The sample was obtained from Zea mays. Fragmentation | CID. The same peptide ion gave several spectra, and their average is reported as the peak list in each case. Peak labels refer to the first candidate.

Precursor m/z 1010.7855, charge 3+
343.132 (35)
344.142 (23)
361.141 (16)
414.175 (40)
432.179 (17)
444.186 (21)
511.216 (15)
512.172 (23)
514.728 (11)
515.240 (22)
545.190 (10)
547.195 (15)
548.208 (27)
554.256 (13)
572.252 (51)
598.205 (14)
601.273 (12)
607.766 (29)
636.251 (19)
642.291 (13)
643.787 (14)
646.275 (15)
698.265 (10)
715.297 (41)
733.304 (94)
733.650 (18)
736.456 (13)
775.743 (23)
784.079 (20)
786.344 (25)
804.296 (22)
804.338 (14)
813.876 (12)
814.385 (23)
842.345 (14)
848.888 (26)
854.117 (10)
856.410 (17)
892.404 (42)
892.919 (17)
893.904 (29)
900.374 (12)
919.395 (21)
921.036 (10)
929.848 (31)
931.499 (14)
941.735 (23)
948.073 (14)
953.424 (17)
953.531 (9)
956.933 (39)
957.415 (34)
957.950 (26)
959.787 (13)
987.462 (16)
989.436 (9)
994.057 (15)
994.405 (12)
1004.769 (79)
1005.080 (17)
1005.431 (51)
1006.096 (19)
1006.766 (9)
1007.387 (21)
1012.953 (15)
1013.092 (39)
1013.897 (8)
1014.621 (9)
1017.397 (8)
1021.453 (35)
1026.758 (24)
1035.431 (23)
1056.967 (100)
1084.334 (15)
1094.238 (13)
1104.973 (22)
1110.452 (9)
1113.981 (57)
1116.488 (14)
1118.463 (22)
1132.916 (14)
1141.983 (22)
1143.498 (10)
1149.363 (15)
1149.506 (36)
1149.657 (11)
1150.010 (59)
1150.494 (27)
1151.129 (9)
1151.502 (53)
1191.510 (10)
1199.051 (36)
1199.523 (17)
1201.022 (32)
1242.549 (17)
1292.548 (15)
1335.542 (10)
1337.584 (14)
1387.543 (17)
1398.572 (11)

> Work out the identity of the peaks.
y22++ = 1056.967, b7 = 733.304, precursor-H2O+++ = 1004.769, y24++ iso1 = 1150.010, y23++ = 1113.981, precursor-NH3+++ iso1 = 1005.431, y11++ = 572.252, y19++ = 892.404, y6 = 715.297, b4-H2O = 414.175, y20++ = 956.933, y24++ = 1149.506, y25++ = 1199.051, y21++ = 1021.453, b3-H2O = 343.132, y12++ = 607.766, y24++ iso2 = 1150.494, y18++ = 848.888, y7 = 786.344, y10++ = 515.240, b11 = 1118.463, y23-H2O++ = 1104.973, y26++ = 1242.549, b14-H2O = 1387.543, y19++ iso1 = 892.919, b4 = 432.179, precursor-NH3+++ = 1005.080, b3 = 361.141, b5 = 547.195, y21-NH3++ = 1012.953, b8 = 804.338, y5 = 601.273, b9-H2O = 900.374, y28++ = 1335.542, y6-NH3 = 698.265, y11 = 1143.498, b10 = 989.436

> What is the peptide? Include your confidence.
SSWADSVANAEESAPATAAANGSVANHSN(deam)SR
Confidence in the match: 0.85
Alternative assignments: SSWADSVANAEESAPATAAANGSVAN(deam)HSNSR, probability 0.10
These differ only in where the modification sits.

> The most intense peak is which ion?
m/z 1056.967: y22++, the last 22 residues (AEESAPATAAANGSVANHSNSR), charge 2+.

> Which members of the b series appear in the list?
b3, b4, b5, b7, b8, b10 and b11.